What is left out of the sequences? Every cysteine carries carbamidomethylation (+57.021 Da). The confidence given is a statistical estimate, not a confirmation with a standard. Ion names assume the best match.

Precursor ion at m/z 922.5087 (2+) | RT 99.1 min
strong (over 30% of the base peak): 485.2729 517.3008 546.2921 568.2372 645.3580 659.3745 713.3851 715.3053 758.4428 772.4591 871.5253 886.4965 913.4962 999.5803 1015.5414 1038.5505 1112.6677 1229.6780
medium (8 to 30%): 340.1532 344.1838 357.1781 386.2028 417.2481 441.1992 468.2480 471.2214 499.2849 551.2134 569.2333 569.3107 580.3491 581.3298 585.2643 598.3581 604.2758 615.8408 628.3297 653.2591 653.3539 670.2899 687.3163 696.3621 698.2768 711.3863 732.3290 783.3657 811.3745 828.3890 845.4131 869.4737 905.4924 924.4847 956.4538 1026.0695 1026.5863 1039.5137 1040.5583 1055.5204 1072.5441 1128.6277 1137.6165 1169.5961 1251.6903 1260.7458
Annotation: 340.1532 b3-NH3; 357.1781 b3; 417.2481 y3; 471.2214 b4; 546.2921 y4; 568.2372 b5-NH3; 585.2643 b5; 659.3745 y5; 715.3053 b6-NH3; 732.3290 b6; 772.4591 y6; 828.3890 b7-NH3; 845.4131 b7; 871.5253 y7; 913.4962 p-H2O(2+); 956.4538 b8-NH3; 999.5803 y8; 1055.5204 b9-NH3; 1072.5441 b9; 1112.6677 y9
Best candidate: QLDNNFIQVLLEELR
Certainty: 90%
Lower-ranked matches: none
PTMs: none
Formula: C82H134N22O26
Precursor error: +10.2 ppm
Matched intensity: 48%
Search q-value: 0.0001
Measured neutral mass: 1843.003 Da
Apparently also in the isolation window: TLGNVIDPLDVINGITLEKLQEQLK (3+, m/z 921.85): 386.2028 b4; 485.2729 b5; 517.3008 y4; 598.3581 b6; 645.3580 y5; 713.3851 b7; 758.4428 y6; 1038.5505 b10; 1137.6165 b11

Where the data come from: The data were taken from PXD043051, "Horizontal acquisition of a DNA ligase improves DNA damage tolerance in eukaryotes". Species: Adineta vaga. Experimental condition: material: whole animal soluble protein extract. Protease for the digest: trypsin. MS instrument: timsTOF Pro.